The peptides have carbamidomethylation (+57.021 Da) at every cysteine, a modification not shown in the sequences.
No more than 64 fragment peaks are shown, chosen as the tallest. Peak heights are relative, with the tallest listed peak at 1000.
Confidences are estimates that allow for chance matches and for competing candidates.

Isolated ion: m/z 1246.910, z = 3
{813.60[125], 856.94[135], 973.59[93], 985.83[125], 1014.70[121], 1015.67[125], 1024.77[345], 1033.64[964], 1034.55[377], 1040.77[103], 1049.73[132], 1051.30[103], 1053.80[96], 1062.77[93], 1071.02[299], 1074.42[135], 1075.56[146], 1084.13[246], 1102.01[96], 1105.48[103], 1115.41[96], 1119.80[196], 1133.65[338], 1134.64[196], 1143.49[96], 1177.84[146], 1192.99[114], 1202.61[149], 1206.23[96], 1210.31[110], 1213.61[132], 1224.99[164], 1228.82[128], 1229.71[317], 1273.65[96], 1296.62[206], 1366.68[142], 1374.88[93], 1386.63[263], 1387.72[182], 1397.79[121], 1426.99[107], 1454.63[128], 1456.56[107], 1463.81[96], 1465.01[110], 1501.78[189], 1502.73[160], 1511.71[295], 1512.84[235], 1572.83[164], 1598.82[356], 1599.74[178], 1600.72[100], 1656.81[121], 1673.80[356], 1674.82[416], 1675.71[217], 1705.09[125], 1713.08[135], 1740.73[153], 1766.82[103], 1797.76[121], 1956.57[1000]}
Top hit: GDLGTSYHGWQAIDATPQELSGGTYCCGPASVAAIK (almost certain)
Chemical formula: C161H244N44O55S2; Calculated mass: 3737.7090 Da; Intensity explained: 55%; Neutral mass: 3737.708 Da; Stretches of unproven order: G1-Q11, P17-E19, G28-A33, A34-K36
What each peak is:
813.60  y9
973.59  y10
1014.70  b19²⁺
1024.77  y20-H2O²⁺
1033.64  y20²⁺
1071.02  b20²⁺
1084.13  y21²⁺
1119.80  y22²⁺
1133.65  y11
1134.64  y11 isotope
1202.61  b11
1273.65  b12
1296.62  y12
1374.88  b26-H2O²⁺
1386.63  b13
1387.72  b13 isotope
1397.79  y13
1463.81  b27²⁺
1501.78  b14
1502.73  b14 isotope
1511.71  y15
1512.84  y15 isotope
1572.83  b15
1598.82  y16
1599.74  y16 isotope
1656.81  b16-NH3
1673.80  b16
1674.82  b16 isotope
1705.09  b33²⁺

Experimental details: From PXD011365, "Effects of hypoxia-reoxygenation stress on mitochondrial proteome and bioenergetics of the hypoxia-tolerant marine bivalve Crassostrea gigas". The sample under study is from Magallana gigas. Sample conditions: material: gill mitochondria; extract: phosphoprotein-enriched mitochondrial proteins. Digestion was done with trypsin. Fragments were measured at unit resolution, so match them within 0.5 m/z.